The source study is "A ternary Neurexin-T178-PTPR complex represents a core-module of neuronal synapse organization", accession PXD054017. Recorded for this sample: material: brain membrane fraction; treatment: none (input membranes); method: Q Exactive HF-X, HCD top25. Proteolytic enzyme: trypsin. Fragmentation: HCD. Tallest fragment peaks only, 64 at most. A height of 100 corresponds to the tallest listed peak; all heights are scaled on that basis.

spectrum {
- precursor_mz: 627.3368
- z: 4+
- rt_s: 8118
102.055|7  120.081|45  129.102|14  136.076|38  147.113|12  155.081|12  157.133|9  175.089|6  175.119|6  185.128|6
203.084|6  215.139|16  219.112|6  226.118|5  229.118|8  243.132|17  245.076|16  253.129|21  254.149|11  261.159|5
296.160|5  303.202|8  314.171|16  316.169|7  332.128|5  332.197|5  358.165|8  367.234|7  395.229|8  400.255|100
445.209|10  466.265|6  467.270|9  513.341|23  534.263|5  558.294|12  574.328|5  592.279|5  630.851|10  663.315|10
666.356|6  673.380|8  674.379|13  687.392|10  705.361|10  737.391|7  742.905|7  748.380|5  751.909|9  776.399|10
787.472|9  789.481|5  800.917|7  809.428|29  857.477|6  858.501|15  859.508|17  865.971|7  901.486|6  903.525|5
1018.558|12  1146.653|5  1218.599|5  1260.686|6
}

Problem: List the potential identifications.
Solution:
1. LEAMLFAIDEINKDNYLLPGVK - 99%

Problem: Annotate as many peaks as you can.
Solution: {"102.055": "imm(E)", "120.081": "imm(F)", "129.102": "y1-H2O", "136.076": "imm(Y)", "147.113": "y1", "155.081": "PG internal", "157.133": "AI-CO internal", "175.089": "AM-CO internal", "185.128": "AI internal", "203.084": "AM internal", "215.139": "a2", "219.112": "FA internal", "229.118": "ID internal", "243.132": "b2", "245.076": "DE internal", "254.149": "PGV internal", "261.159": "LF internal", "296.160": "b3-H2O", "303.202": "y3", "314.171": "b3", "316.169": "AML internal", "332.128": "EAM internal", "332.197": "LFA internal", "358.165": "IDE internal", "367.234": "LPGV internal", "400.255": "y4", "445.209": "b4", "513.341": "y5", "558.294": "b5", "630.851": "y11²⁺", "687.392": "y12²⁺", "705.361": "b6", "742.905": "y13-H2O²⁺", "751.909": "y13²⁺", "776.399": "b7", "789.481": "y7", "800.917": "y14-NH3²⁺", "809.428": "y14²⁺", "865.971": "y15²⁺", "901.486": "y16²⁺", "903.525": "y8", "1018.558": "y9", "1146.653": "y10", "1260.686": "y11"}

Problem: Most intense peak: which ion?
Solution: The peak at m/z 400.255 is assigned to y4, which represents the last 4 residues (PGVK), charge 1+.

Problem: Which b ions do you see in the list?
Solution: b2, b3, b4, b5, b6 and b7.

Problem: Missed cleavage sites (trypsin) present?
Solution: 1 (after K13).